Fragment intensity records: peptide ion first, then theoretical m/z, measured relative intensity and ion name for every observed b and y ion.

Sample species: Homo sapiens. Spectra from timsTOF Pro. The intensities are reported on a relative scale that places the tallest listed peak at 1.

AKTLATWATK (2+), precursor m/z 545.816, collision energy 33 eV
248.160/0.95 <y2>,
301.187/0.37 <b3>,
319.198/0.50 <y3>,
505.277/0.28 <y4>,
606.325/0.33 <y5>,
677.362/1.00 <y6>,
772.435/0.32 <b7>,
790.446/0.35 <y7>,
891.493/0.27 <y8>

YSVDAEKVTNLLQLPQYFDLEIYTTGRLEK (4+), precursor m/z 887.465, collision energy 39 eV
554.269/0.48 <b10 2+>,
610.812/0.74 <b11 2+>,
667.354/0.33 <b12 2+>,
703.410/0.47 <y6>,
731.383/1.00 <b13 2+>,
792.917/0.44 <y13 2+>,
804.457/0.27 <y7>,
874.449/0.17 <y14 2+>,
938.478/0.57 <y15 2+>,
967.521/0.29 <y8>,
987.004/0.47 <y16 2+>,
993.489/0.35 <b9>,
1043.546/0.45 <y17 2+>,
1080.605/0.24 <y9>,
1107.532/0.14 <b10>,
1107.576/0.41 <y18 2+>,
1220.616/0.28 <b11>,
1220.660/0.26 <y20 2+>,
1322.731/0.17 <y11>,
1461.758/0.23 <b13>

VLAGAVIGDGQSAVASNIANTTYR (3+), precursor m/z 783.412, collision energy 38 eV
338.182/0.68 <y2>,
412.255/0.61 <b5>,
439.230/0.74 <y3>,
511.324/0.60 <b6>,
520.262/0.62 <y9 2+>,
540.278/0.86 <y4>,
624.408/0.52 <b7>,
654.321/0.60 <y5>,
681.429/0.51 <b8>,
725.358/0.73 <y6>,
796.456/1.00 <b9>,
838.442/0.45 <y7>,
952.485/0.19 <y8>,
981.536/0.42 <b11>,
1004.508/0.53 <y20 2+>,
1039.517/0.33 <y9>,
1110.554/0.99 <y10>,
1139.605/0.61 <b13>,
1552.771/0.25 <y15>

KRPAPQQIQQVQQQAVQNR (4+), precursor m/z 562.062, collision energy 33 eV
289.162/0.96 <y2>,
453.293/0.85 <b4>,
516.289/0.66 <y4>,
524.307/1.00 <b9 2+>,
587.326/0.63 <y5>,
588.336/0.91 <b10 2+>,
637.870/0.08 <b11 2+>,
678.405/0.87 <b6>,
806.463/0.31 <b7>,
848.448/0.50 <y14 2+>,
971.502/0.71 <y8>

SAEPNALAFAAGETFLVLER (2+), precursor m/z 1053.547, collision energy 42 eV
385.172/0.25 <b4>,
417.246/1.00 <y3>,
499.215/0.33 <b5>,
516.314/0.47 <y4>,
570.252/0.52 <b6>,
629.398/0.64 <y5>,
683.336/0.52 <b7>,
754.373/0.49 <b8>,
776.466/0.42 <y6>,
877.514/0.47 <y7>,
901.441/0.80 <b9>,
972.479/0.55 <b10>,
1043.516/0.23 <b11>,
1063.578/0.61 <y9>,
1134.615/0.32 <y10>,
1205.652/0.42 <y11>,
1229.580/0.26 <b13>,
1423.758/0.32 <y13>

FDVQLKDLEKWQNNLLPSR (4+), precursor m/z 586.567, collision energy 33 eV
263.103/0.63 <b2>,
359.204/0.79 <y3>,
472.288/0.47 <y4>,
490.230/0.44 <b4>,
585.372/1.00 <y5>,
603.314/0.15 <b5>,
628.349/0.46 <y10 2+>,
806.926/0.45 <y13 2+>,
813.458/0.35 <y7>,
822.923/0.23 <b13 2+>,
846.436/0.30 <b7>,
870.973/0.40 <y14 2+>,
879.944/0.18 <b14 2+>,
927.515/0.33 <y15 2+>,
941.516/0.33 <y8>,
959.520/0.18 <b8>,
1088.562/0.48 <b9>,
1127.596/0.30 <y9>

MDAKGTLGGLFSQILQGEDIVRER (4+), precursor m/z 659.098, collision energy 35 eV
318.112/0.76 <b3>,
394.225/0.76 <y6 2+>,
446.207/0.06 <b4>,
487.257/0.50 <y8 2+>,
503.228/0.52 <b5>,
551.286/0.38 <y9 2+>,
559.331/0.24 <y4>,
589.797/0.46 <b12 2+>,
607.828/0.86 <y10 2+>,
664.370/1.00 <y11 2+>,
672.415/0.09 <y5>,
717.360/0.28 <b7>,
728.399/0.44 <y12 2+>,
771.915/0.42 <y13 2+>,
774.381/0.41 <b8>,
831.403/0.42 <b9>,
845.450/0.33 <y14 2+>,
901.992/0.70 <y15 2+>,
930.502/0.41 <y16 2+>,
944.487/0.11 <b10>,
959.013/0.31 <y17 2+>,
1015.555/0.30 <y18 2+>,
1066.079/0.29 <y19 2+>,
1214.649/0.22 <y10>

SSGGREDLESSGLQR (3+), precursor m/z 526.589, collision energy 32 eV
303.178/0.57 <y2>,
401.688/0.93 <b8 2+>,
445.215/1.00 <b5>,
473.283/0.68 <y4>,
560.315/0.96 <y5>,
645.326/0.60 <y11 2+>,
647.347/0.32 <y6>,
673.837/0.84 <y12 2+>,
689.285/0.90 <b7>,
702.323/0.71 <b14 2+>,
702.347/0.76 <y13 2+>,
776.390/0.08 <y7>,
802.369/0.56 <b8>,
889.474/0.28 <y8>,
1004.501/0.88 <y9>,
1133.543/0.21 <y10>

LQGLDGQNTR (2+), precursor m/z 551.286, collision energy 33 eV
299.171/0.65 <b3>,
518.268/0.46 <y4>,
575.290/0.85 <y5>,
690.317/1.00 <y6>,
803.401/0.85 <y7>,
860.422/0.13 <y8>,
988.481/0.30 <y9>

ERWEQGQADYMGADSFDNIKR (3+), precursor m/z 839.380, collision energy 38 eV
303.214/0.88 <y2>,
493.228/0.80 <b8 2+>,
530.341/0.59 <y4>,
533.270/0.93 <y9 2+>,
550.741/0.78 <b9 2+>,
561.781/0.77 <y10 2+>,
601.273/0.65 <b4>,
627.301/1.00 <y11 2+>,
632.273/0.72 <b10 2+>,
645.368/0.47 <y5>,
708.832/0.50 <y12 2+>,
726.304/0.47 <b12 2+>,
729.331/0.95 <b5>,
761.823/0.68 <b13 2+>,
786.353/0.32 <b6>,
792.436/0.28 <y6>,
801.865/0.66 <y14 2+>,
879.468/0.38 <y7>,
894.404/0.74 <y16 2+>,
914.411/0.77 <b7>,
994.495/0.56 <y8>,
1065.532/0.28 <y9>,
1100.476/0.49 <b9>,
1122.554/0.53 <y10>,
1253.594/0.48 <y11>,
1263.539/0.17 <b10>,
1394.579/0.07 <b11>

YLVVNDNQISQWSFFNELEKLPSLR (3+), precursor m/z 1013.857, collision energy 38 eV
376.223/0.59 <b3>,
472.288/0.74 <y4>,
475.292/1.00 <b4>,
585.372/0.53 <y5>,
790.428/0.88 <y13 2+>,
818.404/0.44 <b7>,
991.013/0.62 <y16 2+>,
1283.140/0.55 <y21 2+>,
1332.674/0.43 <y22 2+>,
1579.848/0.28 <y13>

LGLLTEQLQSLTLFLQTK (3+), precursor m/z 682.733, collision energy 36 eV
284.197/0.28 <b3>,
318.689/0.52 <y5 2+>,
376.219/0.26 <y3>,
397.281/0.37 <b4>,
425.755/0.42 <y7 2+>,
489.303/1.00 <y4>,
498.329/0.49 <b5>,
627.371/0.44 <b6>,
636.372/0.83 <y5>,
710.414/0.24 <y12 2+>,
749.456/0.52 <y6>,
755.430/0.42 <b7>,
850.503/0.94 <y7>,
868.514/0.27 <b8>,
963.587/0.43 <y8>,
996.572/0.15 <b9>,
1050.619/0.24 <y9>,
1083.604/0.29 <b10>,
1178.678/0.37 <y10>